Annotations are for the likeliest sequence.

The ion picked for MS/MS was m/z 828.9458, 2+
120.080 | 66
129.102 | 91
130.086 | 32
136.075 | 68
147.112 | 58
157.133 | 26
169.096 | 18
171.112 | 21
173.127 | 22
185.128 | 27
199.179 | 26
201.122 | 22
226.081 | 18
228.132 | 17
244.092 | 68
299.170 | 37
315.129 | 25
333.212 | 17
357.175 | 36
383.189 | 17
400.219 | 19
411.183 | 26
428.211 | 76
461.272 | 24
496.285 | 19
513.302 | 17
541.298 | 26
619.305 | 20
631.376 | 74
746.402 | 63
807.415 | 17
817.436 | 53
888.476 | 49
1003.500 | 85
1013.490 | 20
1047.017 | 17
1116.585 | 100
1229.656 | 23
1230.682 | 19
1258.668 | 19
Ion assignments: 129.102 (y1-H2O); 130.086 (y1-NH3); 147.112 (y1); 157.133 (a2); 171.112 (int(GL)); 185.128 (b2); 226.081 (int(NE-H2O)); 228.132 (int(GLG)); 244.092 (int(NE)); 299.170 (b3); 315.129 (int(ANE)); 333.212 (y3); 357.175 (int(NEL)); 400.219 (y9-H2O 2+); 411.183 (b4-NH3); 428.211 (b4); 461.272 (y5); 513.302 (a5); 541.298 (b5); 631.376 (y7); 746.402 (y8); 817.436 (y9); 888.476 (y10); 1003.500 (y11); 1116.585 (y12)
Sequence: LANELLDAAN[+0.9840]GLGASVK (50%) or LANEILDAAN[+0.9840]GLGASVK (50%)
Observed mass: 1655.877 Da

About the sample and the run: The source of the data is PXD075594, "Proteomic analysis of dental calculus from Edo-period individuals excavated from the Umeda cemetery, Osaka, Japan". Experimental condition: organism: Homo sapiens; material: dental calculus (archaeological). enzyme=trypsin. Mass spectrometer: Q Exactive Plus. Fragmentation method: HCD.